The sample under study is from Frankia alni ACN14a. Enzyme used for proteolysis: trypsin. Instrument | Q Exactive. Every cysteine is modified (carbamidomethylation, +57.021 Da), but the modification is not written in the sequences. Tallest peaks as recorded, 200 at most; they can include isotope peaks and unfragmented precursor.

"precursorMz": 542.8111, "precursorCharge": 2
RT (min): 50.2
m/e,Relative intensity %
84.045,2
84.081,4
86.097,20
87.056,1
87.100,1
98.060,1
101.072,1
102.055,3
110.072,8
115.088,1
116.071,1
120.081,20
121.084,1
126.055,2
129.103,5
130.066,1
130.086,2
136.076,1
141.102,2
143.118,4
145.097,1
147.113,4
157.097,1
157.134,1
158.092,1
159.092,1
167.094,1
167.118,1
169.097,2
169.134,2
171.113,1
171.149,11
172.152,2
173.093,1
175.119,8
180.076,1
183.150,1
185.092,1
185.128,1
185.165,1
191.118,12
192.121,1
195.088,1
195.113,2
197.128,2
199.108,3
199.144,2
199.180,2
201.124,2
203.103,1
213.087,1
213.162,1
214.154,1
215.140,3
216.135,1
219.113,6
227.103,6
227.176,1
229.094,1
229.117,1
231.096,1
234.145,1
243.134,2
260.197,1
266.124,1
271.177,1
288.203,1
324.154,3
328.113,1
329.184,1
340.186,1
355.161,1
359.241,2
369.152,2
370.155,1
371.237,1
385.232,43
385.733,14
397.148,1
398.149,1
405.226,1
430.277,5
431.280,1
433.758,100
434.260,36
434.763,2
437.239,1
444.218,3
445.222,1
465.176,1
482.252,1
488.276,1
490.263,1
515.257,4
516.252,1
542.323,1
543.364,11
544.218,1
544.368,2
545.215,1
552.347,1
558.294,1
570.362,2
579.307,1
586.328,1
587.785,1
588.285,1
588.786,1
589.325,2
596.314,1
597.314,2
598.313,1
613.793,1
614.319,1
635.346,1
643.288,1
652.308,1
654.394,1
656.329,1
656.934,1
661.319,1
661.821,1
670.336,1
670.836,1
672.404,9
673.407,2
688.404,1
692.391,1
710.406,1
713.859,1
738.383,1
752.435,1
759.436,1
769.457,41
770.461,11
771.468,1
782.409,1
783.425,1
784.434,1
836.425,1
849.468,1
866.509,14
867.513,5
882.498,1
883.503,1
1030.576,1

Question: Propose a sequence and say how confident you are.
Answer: FAPPELAALR
Match probability: 0.99

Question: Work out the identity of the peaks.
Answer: 175.119 y1, 288.203 y2, 359.241 y3, 430.277 y4, 672.404 y6, 769.457 y7, 385.232 y7^2, 866.509 y8, 433.758 y8^2, 219.113 b2, 158.092 y1-NH3, 271.177 y2-NH3, 654.394 y6-H2O, 752.435 y7-NH3, 191.118 a2, 141.102 internal-AP-CO, 157.134 internal-LA-CO, 167.118 internal-PP-CO, 169.097 internal-AP, 185.128 internal-LA, 195.113 internal-PP, 199.108 internal-PE-CO, 215.140 internal-EL-CO, 227.103 internal-PE, 243.134 internal-EL, 324.154 internal-PPE, 340.186 internal-PEL, 437.239 internal-PPEL, 84.045 imm E-H2O, 86.097 imm L/I, 102.055 imm E, 120.081 imm F, 87.100 imm L/I M+1, 121.084 imm F M+1, 192.121 a2 M+1, 385.733 y7^2 M+1, 431.280 y4 M+1, 434.260 y8^2 M+1, 434.763 y8^2 M+2, 673.407 y6 M+1, 770.461 y7 M+1, 771.468 y7 M+2, 867.513 y8 M+1

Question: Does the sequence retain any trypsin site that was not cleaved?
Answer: No site was missed.

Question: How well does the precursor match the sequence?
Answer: Calculated m/z 542.8111 implies an error of 0.0 ppm.